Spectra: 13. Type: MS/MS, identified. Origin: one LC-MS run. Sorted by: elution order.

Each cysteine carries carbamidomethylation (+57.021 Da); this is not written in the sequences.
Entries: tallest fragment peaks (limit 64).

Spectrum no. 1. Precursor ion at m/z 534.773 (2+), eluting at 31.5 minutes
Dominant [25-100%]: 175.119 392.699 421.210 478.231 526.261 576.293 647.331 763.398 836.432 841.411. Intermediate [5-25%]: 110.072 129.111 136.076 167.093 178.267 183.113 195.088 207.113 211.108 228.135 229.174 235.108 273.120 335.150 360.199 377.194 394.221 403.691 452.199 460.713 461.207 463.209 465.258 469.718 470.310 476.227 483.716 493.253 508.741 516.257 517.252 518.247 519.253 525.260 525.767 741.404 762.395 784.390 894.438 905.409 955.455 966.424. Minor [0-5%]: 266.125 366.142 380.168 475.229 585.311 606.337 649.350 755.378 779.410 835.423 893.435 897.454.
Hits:
- LNGHALQCR (prob. 0.99)
Formula: C43H73N17O13S; Bonds covered: 8 of 8; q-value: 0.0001; Protein match: Pyruvate carboxylase (pyc, Q2K340); Protein's organism: Rhizobium etli; Neutral mass: 1067.531 Da
Fragment assignments: 110.072 imm. H | 167.093 internal-GH-CO | 175.119 y1 | 195.088 internal-GH | 211.108 b2-NH3 | 228.135 b2 | 266.125 internal-GHA | 335.150 y2 | 380.168 internal-NGHA | 392.699 y6^2+ | 421.210 y7^2+ | 463.209 y3 | 465.258 a5 | 469.718 y8-NH3^2+ | 476.227 b5-NH3 | 478.231 y8^2+ | 493.253 b5 | 525.767 precursor-H2O^2+ | 526.261 precursor-NH3^2+ | 576.293 y4 | 606.337 b6 | 647.331 y5 | 784.390 y6 | 841.411 y7 | 955.455 y8

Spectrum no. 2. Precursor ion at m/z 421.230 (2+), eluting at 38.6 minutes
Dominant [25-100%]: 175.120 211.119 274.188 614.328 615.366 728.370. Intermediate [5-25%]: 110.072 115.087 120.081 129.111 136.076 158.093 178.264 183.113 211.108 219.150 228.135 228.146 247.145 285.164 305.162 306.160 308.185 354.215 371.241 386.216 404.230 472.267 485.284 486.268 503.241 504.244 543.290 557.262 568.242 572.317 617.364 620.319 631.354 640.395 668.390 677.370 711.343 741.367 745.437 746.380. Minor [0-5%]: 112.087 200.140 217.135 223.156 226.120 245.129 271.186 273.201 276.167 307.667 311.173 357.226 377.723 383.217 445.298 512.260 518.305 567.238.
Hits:
- INAGPDVR (prob. 0.99)
Formula: C35H60N12O12; Bonds covered: 6 of 7; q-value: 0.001; Protein match: Adenylate cyclase protein (cyaCe, Q2K042); Protein's organism: Rhizobium etli; Neutral mass: 840.445 Da
Fragment assignments: 112.087 imm. R-NH3 | 158.093 y1-NH3 | 175.120 y1 | 200.140 a2 | 211.108 b2-NH3 | 226.120 internal-AGP | 228.135 b2 | 274.188 y2 | 307.667 y6^2+ | 486.268 y4 | 543.290 y5 | 614.328 y6 | 711.343 y7-NH3 | 728.370 y7

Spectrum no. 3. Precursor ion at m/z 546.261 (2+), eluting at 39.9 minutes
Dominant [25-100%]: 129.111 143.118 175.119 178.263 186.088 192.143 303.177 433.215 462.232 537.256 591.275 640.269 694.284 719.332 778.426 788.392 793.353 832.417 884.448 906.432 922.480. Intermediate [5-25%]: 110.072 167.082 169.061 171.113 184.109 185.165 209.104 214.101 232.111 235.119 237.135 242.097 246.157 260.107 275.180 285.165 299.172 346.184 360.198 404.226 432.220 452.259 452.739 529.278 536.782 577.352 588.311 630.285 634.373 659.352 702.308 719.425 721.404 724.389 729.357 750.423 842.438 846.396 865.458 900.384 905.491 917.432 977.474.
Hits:
- QMLQESAER (prob. 0.99)
Formula: C43H74N14O17S; Bonds covered: 5 of 8; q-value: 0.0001; Protein match: Methyl-accepting chemotaxis protein (RHE_CH01254, Q2KAS7); Protein's organism: Rhizobium etli; Neutral mass: 1090.507 Da
Fragment assignments: 175.119 y1 | 232.111 a2 | 242.097 b2-H2O | 260.107 b2 | 462.232 y4 | 537.256 precursor-H2O^2+ | 591.275 y5 | 702.308 y6-NH3 | 719.332 y6 | 832.417 y7 | 900.384 b8-NH3

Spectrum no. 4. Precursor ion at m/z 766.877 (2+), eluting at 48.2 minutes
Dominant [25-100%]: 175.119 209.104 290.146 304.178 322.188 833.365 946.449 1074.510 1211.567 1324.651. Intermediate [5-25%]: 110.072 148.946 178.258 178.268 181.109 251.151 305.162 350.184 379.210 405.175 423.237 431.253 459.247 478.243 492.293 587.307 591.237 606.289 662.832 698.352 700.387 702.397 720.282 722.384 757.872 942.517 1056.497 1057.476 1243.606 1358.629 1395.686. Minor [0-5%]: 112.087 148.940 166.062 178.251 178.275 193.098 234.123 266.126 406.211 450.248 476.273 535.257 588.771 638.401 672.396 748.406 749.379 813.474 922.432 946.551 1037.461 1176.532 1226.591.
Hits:
- HAIHQILEGEDDR (prob. 0.99)
Formula: C64H101N21O23; Bonds covered: 11 of 12; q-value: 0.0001; Protein match: Phospho-2-dehydro-3-deoxyheptonate aldolase (aroG, Q2K7N7); Protein's organism: Rhizobium etli; Neutral mass: 1531.739 Da
Fragment assignments: 110.072 imm. H | 112.087 imm. R-NH3 | 175.119 y1 | 181.109 a2 | 209.104 b2 | 251.151 internal-IH | 266.126 internal-HQ | 290.146 y2 | 304.178 b3-H2O | 322.188 b3 | 379.210 internal-IHQ | 405.175 y3 | 431.253 a4 | 450.248 internal-AIHQ | 459.247 b4 | 492.293 internal-IHQI | 587.307 b5 | 591.237 y5 | 606.289 y10^2+ | 662.832 y11^2+ | 672.396 a6 | 698.352 y12^2+ | 700.387 b6 | 720.282 y6 | 757.872 precursor-H2O^2+ | 813.474 b7 | 833.365 y7 | 942.517 b8 | 946.449 y8 | 1056.497 y9-H2O | 1057.476 y9-NH3 | 1074.510 y9 | 1211.567 y10 | 1226.591 b11-NH3 | 1243.606 b11 | 1324.651 y11 | 1358.629 b12 | 1395.686 y12

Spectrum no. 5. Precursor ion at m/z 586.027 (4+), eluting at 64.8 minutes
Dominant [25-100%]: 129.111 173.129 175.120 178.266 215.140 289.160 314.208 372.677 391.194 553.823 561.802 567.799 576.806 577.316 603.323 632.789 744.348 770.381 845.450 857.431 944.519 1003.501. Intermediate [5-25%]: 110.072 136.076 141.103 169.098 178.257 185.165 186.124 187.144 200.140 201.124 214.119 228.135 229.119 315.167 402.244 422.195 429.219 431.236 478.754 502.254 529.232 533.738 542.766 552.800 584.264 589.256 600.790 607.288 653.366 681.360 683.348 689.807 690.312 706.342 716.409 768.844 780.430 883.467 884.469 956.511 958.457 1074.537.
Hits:
- TVNVEYVSANPTGPM(+15.99)HVGHCR (prob. 0.99)
Formula: C98H153N31O32S2; Bonds covered: 10 of 20; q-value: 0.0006; Protein match: Arginine--tRNA ligase (argS, Q2K975); Protein's organism: Rhizobium etli; Neutral mass: 2340.079 Da
Fragment assignments: 110.072 imm. H | 136.076 imm. Y | 173.129 a2 | 175.120 y1 | 201.124 b2 | 315.167 b3 | 422.195 y11^3+ | 529.232 y4 | 533.738 y9^2+ | 584.264 y10^2+ | 600.790 y11-CH4SO^2+ | 632.789 y11^2+ | 689.807 y12^2+ | 690.312 y12^2+ isotope | 706.342 b6 | 768.844 y14^2+
Likely co-fragmented peptide: TLVIHEVM(+15.99)GR (2+), giving 215.140 b2 | 314.208 b3 | 607.288 y5 | 744.348 y6 | 857.431 y7

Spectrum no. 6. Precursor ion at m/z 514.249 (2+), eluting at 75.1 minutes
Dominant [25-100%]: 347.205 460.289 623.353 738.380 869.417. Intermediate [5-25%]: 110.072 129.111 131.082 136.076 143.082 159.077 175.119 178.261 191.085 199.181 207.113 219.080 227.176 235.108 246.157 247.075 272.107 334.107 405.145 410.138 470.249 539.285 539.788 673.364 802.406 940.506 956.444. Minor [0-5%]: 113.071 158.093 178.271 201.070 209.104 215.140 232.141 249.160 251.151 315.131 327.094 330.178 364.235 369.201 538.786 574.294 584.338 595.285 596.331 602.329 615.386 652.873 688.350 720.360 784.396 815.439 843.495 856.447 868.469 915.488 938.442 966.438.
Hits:
- ASMDYLTAR (prob. 0.99)
Formula: C43H70N12O15S; Bonds covered: 8 of 8; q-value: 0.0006; Protein match: Sugar epimerase protein (RHE_PE00448, Q2JZY3); Protein's organism: Rhizobium etli; Neutral mass: 1026.483 Da
Fragment assignments: 131.082 a2 | 136.076 imm. Y | 158.093 y1-NH3 | 159.077 b2 | 175.119 y1 | 191.085 internal-SM-CO | 201.070 internal-SM-H2O | 215.140 internal-LT | 219.080 internal-SM | 246.157 y2 | 247.075 internal-MD | 272.107 b3-H2O | 330.178 y3-NH3 | 334.107 internal-SMD | 347.205 y3 | 405.145 b4 | 410.138 internal-MDY | 460.289 y4 | 623.353 y5 | 738.380 y6 | 869.417 y7 | 938.442 y8-H2O | 956.444 y8

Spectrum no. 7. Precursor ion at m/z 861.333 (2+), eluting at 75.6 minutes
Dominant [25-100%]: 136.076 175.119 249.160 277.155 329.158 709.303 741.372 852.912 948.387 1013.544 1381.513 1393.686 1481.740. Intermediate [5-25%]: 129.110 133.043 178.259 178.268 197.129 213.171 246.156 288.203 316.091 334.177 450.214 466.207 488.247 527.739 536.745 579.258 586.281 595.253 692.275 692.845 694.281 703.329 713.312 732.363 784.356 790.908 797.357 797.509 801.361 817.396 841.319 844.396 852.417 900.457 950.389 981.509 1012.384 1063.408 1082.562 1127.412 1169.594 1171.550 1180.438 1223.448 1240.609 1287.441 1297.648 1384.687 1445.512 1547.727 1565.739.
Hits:
- YLGTCDGNM(+15.99)DEGSMR (prob. 0.99)
Formula: C66H104N20O28S3; Bonds covered: 10 of 14; Protein match: Aspartyl/glutamyl-tRNA(Asn/Gln) amidotransferase subunit B (gatB, Q2K933); Protein's organism: Rhizobium etli; Neutral mass: 1720.651 Da
Fragment assignments: 133.043 imm. C(cam) | 136.076 imm. Y | 175.119 y1 | 249.160 a2 | 277.155 b2 | 334.177 b3 | 450.214 y4 | 579.258 y5 | 595.253 b5 | 692.275 b6-H2O | 694.281 y6 | 841.319 y7 | 948.387 y9-CH4SO | 1012.384 y9 | 1063.408 y10-CH4SO | 1127.412 y10 | 1223.448 y11-CH4SO | 1287.441 y11 | 1381.513 y13-CH4SO | 1445.512 y13
Likely co-fragmented peptide: RGDGHADLSYVYAAAR (2+), giving 246.156 y2 | 329.158 b3 | 709.303 b7 | 900.457 y8 | 1013.544 y9 | 1171.550 b11 | 1393.686 y13 | 1547.727 b15 | 1565.739 y15

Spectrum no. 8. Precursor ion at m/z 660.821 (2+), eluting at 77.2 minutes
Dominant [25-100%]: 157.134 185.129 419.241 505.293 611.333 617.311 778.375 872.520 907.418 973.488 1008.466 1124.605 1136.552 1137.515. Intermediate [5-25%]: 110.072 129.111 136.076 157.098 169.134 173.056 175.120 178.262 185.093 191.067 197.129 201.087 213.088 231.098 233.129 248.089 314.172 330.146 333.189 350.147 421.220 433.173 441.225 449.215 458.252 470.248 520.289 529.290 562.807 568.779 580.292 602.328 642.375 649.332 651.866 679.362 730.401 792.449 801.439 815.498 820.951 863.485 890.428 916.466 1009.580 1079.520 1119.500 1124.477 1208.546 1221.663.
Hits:
- SPYGDALFHSAR (prob. 0.99)
Formula: C59H85N17O18; Bonds covered: 9 of 11; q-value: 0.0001; Protein match: Hypothetical conserved protein (RHE_CH00401, Q2KD63); Protein's organism: Rhizobium etli; Neutral mass: 1319.627 Da
Fragment assignments: 110.072 imm. H | 136.076 imm. Y | 157.098 a2 | 175.120 y1 | 185.093 b2 | 330.146 b3-H2O | 333.189 y3 | 433.173 internal-PYGD | 470.248 y4 | 568.779 y10^2+ | 617.311 y5 | 730.401 y6 | 801.439 y7 | 916.466 y8 | 973.488 y9 | 1136.552 y10
Likely co-fragmented peptide: LAETEEETPFR (2+), giving 185.129 b2 | 314.172 b3 | 419.241 y3 | 520.289 y4 | 649.332 y5 | 778.375 y6 | 907.418 y7 | 1008.466 y8 | 1137.515 y9 | 1208.546 y10

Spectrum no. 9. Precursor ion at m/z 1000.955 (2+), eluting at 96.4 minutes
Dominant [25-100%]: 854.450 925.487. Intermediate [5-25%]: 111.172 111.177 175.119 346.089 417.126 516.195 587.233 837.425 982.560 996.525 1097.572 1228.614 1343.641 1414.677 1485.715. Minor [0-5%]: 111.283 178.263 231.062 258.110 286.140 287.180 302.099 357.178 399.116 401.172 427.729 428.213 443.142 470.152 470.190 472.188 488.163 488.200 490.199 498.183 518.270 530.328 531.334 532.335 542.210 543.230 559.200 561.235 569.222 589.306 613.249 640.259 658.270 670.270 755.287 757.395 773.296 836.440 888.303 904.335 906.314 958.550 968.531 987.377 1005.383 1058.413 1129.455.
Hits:
- DDDAVAADMTAAPPAASQQR (prob. 0.99)
Formula: C80H129N25O33S; Bonds covered: 15 of 19; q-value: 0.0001; Protein match: Cell division protein FtsZ (ftsZ, Q2K6C8); Protein's organism: Rhizobium etli; Neutral mass: 1999.895 Da
Fragment assignments: 175.119 y1 | 231.062 b2 | 258.110 internal-AAD | 286.140 internal-DAV | 302.099 internal-DDA | 346.089 b3 | 357.178 internal-DAVA | 399.116 b4-H2O | 417.126 b4 | 488.200 a5 | 498.183 b5-H2O | 516.195 b5 | 518.270 y4 | 569.222 b6-H2O | 587.233 b6 | 589.306 y5 | 640.259 b7-H2O | 658.270 b7 | 755.287 b8-H2O | 757.395 y7 | 773.296 b8 | 836.440 y8-H2O | 837.425 y8-NH3 | 854.450 y8 | 904.335 b9 | 925.487 y9 | 987.377 b10-H2O | 996.525 y10 | 1005.383 b10 | 1058.413 b11-H2O | 1097.572 y11 | 1129.455 b12-H2O | 1228.614 y12 | 1343.641 y13 | 1414.677 y14 | 1485.715 y15

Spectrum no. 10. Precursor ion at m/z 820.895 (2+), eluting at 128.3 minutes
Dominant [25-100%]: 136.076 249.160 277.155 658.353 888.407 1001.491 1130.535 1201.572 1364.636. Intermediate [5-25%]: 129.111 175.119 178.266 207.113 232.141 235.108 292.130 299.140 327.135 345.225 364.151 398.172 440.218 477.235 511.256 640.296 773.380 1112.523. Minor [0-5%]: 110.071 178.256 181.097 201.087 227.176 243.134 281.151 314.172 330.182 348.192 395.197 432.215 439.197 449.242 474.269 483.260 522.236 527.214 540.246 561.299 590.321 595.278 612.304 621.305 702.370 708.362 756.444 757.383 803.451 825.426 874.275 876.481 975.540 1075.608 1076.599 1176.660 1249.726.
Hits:
- LYYAELDDPSEIGR (prob. 0.99)
Formula: C73H109N17O26; Bonds covered: 12 of 13; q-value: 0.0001; Protein match: Modulator of DNA gyrase protein (pmbA, Q2KBY4); Protein's organism: Rhizobium etli; Neutral mass: 1639.775 Da
Fragment assignments: 136.076 imm. Y | 175.119 y1 | 201.087 internal-AE | 207.113 internal-YA-CO | 232.141 y2 | 235.108 internal-YA | 243.134 internal-EL | 249.160 a2 | 277.155 b2 | 299.140 internal-YY-CO | 314.172 internal-AEL | 327.135 internal-YY | 345.225 y3 | 364.151 internal-YAE | 398.172 internal-YYA | 440.218 b3 | 474.269 y4 | 477.235 internal-YAEL | 483.260 a4 | 511.256 b4 | 527.214 internal-YYAE | 561.299 y5 | 612.304 a5 | 640.296 b5 | 658.353 y6 | 773.380 y7 | 888.407 y8 | 1001.491 y9 | 1112.523 y10-H2O | 1130.535 y10 | 1201.572 y11 | 1364.636 y12

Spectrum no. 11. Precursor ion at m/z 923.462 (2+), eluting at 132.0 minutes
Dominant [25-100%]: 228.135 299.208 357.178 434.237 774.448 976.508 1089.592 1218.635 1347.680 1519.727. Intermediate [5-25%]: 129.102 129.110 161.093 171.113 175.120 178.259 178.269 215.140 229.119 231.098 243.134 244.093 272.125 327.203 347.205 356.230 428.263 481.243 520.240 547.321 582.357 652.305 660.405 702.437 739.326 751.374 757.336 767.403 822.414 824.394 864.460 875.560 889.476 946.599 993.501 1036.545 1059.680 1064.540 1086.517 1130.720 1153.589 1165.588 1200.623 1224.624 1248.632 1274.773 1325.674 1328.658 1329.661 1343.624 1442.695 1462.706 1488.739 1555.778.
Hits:
- LGGVGDEELSDNLISTAR (prob. 0.99)
Formula: C76H128N22O31; Bonds covered: 15 of 17; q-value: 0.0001; Protein match: Magnesium transporter MgtE (RHE_CH02218, Q2K837); Protein's organism: Rhizobium etli; Neutral mass: 1844.909 Da
Fragment assignments: 171.113 b2 | 175.120 y1 | 215.140 internal-EL-CO | 228.135 b3 | 243.134 internal-EL | 272.125 internal-VGD | 299.208 a4 | 327.203 b4 | 347.205 y3 | 434.237 y4 | 481.243 b6-H2O | 547.321 y5 | 660.405 y6 | 739.326 b8-H2O | 757.336 b8 | 774.448 y7 | 889.476 y8 | 976.508 y9 | 1089.592 y10 | 1200.623 y11-H2O | 1218.635 y11 | 1329.661 y12-H2O | 1347.680 y12 | 1462.706 y13 | 1519.727 y14

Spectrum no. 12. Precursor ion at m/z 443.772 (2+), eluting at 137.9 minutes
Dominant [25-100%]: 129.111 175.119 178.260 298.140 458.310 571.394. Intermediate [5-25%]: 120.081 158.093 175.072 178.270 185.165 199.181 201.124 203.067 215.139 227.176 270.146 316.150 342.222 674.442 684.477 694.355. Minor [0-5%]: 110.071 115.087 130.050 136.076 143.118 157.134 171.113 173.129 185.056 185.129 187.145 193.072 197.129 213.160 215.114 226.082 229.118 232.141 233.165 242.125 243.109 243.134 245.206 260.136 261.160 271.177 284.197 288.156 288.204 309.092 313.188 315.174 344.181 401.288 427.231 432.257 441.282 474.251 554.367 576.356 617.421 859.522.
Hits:
- DSIIGLLR (prob. 0.99)
Formula: C39H71N11O12; Bonds covered: 6 of 7; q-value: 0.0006; Neutral mass: 885.529 Da
Fragment assignments: 143.118 internal-IG-CO | 158.093 y1-NH3 | 171.113 internal-IG | 173.129 internal-SI-CO | 175.072 a2 | 175.119 y1 | 185.056 b2-H2O | 199.181 internal-II-CO | 201.124 internal-SI | 203.067 b2 | 227.176 internal-II | 271.177 y2-NH3 | 284.197 internal-IIG | 288.156 a3 | 288.204 y2 | 298.140 b3-H2O | 316.150 b3 | 401.288 y3 | 441.282 y4-NH3 | 458.310 y4 | 554.367 y5-NH3 | 571.394 y5 | 684.477 y6

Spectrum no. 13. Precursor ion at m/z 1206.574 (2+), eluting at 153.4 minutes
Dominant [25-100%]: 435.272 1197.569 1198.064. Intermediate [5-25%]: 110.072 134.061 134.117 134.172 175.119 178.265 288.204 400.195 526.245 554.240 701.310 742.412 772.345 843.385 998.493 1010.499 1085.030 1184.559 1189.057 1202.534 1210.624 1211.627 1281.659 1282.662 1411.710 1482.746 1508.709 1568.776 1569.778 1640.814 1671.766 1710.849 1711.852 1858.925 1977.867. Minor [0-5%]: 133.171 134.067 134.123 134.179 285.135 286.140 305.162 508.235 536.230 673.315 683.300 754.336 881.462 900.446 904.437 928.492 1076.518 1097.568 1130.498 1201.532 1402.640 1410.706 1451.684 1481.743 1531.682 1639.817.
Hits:
- QDRPMLYGPTNEEMVTDIFR (prob. 0.90)
Formula: C104H162N28O34S2; Bonds covered: 9 of 19; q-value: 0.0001; Protein match: Proline--tRNA ligase (proS, Q2K9R4); Protein's organism: Rhizobium etli; Neutral mass: 2411.133 Da
Fragment assignments: 175.119 y1 | 305.162 y2-NH3 | 400.195 b3 | 435.272 y3 | 881.462 y7 | 904.437 b7 | 1010.499 y8 | 1076.518 y18-NH3^2+ | 1085.030 y18^2+ | 1197.569 precursor-H2O^2+ | 1198.064 precursor-NH3^2+ | 1402.640 b12 | 1451.684 y12 | 1508.709 y13 | 1531.682 b13 | 1671.766 y14 | 1977.867 b17

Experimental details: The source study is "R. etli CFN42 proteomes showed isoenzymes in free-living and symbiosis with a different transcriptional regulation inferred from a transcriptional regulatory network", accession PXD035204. The sample originates from Rhizobium etli CFN 42. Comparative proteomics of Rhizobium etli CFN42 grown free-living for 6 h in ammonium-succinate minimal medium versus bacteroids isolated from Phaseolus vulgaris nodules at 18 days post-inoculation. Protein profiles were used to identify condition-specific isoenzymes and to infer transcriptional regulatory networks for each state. Recorded for this sample: strain: CFN42; material: free-living cells; setting: free-living culture; time: 6 h growth; medium: minimal medium with ammonium chloride and succinate. Digestion: trypsin. The spectra come from LTQ, and fragmentation was by HCD.